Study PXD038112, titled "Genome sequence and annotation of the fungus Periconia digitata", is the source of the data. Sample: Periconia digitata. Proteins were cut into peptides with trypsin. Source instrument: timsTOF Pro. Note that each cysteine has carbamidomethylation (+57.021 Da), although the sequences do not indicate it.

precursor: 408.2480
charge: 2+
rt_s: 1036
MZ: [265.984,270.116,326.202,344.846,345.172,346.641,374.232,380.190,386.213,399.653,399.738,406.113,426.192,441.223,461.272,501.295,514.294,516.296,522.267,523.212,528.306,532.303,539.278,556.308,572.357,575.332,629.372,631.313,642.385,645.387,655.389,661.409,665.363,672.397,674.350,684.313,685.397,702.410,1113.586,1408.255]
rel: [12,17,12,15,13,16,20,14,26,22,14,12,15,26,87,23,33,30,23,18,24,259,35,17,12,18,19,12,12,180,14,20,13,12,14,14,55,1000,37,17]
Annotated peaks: 374.23 -> y3, 399.74 -> prec-NH3²⁺, 461.27 -> y4, 514.29 -> y5-H2O, 532.30 -> y5, 539.28 -> b6-NH3, 556.31 -> b6, 645.39 -> y6, 685.40 -> y7-NH3, 702.41 -> y7
Plausible peptides:
  LGLASNLK - 99%
PTMs: none | Calculated monoisotopic mass: 814.4913 Da | Precursor error: -12.0 ppm | Taxon: Periconia digitata | Measured neutral mass: 814.481 Da | Stretches of unproven order: L7-K8